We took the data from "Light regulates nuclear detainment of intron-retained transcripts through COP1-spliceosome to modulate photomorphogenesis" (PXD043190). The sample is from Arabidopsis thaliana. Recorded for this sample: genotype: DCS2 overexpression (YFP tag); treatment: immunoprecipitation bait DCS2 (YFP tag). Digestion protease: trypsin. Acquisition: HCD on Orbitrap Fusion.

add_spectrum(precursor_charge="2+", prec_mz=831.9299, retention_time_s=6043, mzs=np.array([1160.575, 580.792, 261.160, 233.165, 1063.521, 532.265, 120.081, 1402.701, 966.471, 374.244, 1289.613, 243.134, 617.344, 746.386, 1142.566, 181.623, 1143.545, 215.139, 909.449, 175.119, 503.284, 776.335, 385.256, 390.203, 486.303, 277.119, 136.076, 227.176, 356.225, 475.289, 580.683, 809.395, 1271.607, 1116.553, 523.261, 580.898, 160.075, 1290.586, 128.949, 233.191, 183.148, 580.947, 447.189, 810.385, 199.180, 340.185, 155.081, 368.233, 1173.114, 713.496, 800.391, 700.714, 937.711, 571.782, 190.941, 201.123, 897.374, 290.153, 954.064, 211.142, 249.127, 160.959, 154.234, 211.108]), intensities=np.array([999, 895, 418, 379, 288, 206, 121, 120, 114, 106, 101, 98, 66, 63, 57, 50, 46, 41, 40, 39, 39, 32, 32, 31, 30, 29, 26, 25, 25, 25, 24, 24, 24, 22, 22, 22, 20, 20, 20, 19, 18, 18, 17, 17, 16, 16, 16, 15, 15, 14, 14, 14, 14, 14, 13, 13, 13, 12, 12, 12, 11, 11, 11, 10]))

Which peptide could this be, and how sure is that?
FILEPPGYEMTPIR
Conf.: 0.99

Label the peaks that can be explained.
ion	m/z
imm F	120.08
imm Y	136.08
int PG	155.08
y1	175.12
int PI-CO	183.15
int IL-CO	199.18
int PI	211.14
int LE-CO	215.14
int IL	227.18
a2	233.17
int LE	243.13
b2	261.16
int LEP	340.19
y3-NH3	368.23
b3	374.24
y3	385.26
int PGYE	447.19
a4	475.29
y4	486.30
b4	503.28
y9-H2O 2+	523.26
y9 2+	532.27
y10-H2O 2+	571.78
y10 2+	580.79
y5	617.34
y6	746.39
y7	909.45
y8	966.47
y9	1063.52
y10-H2O	1142.57
y10-NH3	1143.55
y10	1160.58
y11-H2O	1271.61
y11	1289.61
y12	1402.70

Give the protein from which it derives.
Chloroplast processing peptidase (PLSP1, Q8H0W1), residues 220 to 233; it is shared, with other genes numbering 4.

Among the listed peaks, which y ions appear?
y1, y3, y4, y5, y6, y7, y8, y9, y10, y11 and y12.

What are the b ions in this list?
b2, b3 and b4.

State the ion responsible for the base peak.
Assignment for m/z 1160.575: y10, i.e. the last 10 residues (PPGYEMTPIR), charge 1+.